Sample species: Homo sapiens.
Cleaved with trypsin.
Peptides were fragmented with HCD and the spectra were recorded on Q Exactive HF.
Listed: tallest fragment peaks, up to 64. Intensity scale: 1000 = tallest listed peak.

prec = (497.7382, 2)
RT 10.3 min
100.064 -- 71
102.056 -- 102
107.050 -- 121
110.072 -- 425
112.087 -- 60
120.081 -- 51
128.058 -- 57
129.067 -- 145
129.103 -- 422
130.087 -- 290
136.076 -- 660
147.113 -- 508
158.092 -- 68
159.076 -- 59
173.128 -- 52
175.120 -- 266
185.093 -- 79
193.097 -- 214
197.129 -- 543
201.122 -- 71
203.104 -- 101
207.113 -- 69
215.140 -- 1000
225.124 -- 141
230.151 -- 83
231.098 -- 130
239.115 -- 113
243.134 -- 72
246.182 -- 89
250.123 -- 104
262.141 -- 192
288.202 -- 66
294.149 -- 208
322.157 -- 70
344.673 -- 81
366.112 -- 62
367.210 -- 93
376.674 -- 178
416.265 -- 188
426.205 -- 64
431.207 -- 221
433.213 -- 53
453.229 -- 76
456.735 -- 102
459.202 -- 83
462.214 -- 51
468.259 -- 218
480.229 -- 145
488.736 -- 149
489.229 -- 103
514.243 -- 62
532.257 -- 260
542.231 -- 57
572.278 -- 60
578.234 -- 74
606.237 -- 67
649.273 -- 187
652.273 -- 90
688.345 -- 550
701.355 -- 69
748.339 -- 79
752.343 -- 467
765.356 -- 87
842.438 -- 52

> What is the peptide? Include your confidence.
- EIGYTHM(+15.99)K, near certain, 99%

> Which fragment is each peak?
- a2, 215.140
- imm. Y, 136.076
- y6-CH4SO, 688.345
- y1, 147.113
- y6, 752.343
- imm. H, 110.072
- y1-H2O, 129.103
- y1-NH3, 130.087
- y4, 532.257
- y3, 431.207
- y4-CH4SO, 468.259
- y2, 294.149
- y6 2+, 376.674
- p-H2O 2+, 488.736
- b2-H2O, 225.124
- internal-TH, 239.115
- p-NH3 2+, 489.229
- a1, 102.056
- y3-CH4SO, 367.210
- y2-CH4SO, 230.151
- internal-GYTH, 459.202
- y6-CH4SO 2+, 344.673
- b2, 243.134
- y4-H2O, 514.243
- y7 2+, 433.213

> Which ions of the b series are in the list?
b2.

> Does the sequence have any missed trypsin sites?
None present.

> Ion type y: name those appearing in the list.
y1, y2, y3, y4, y6 and y7.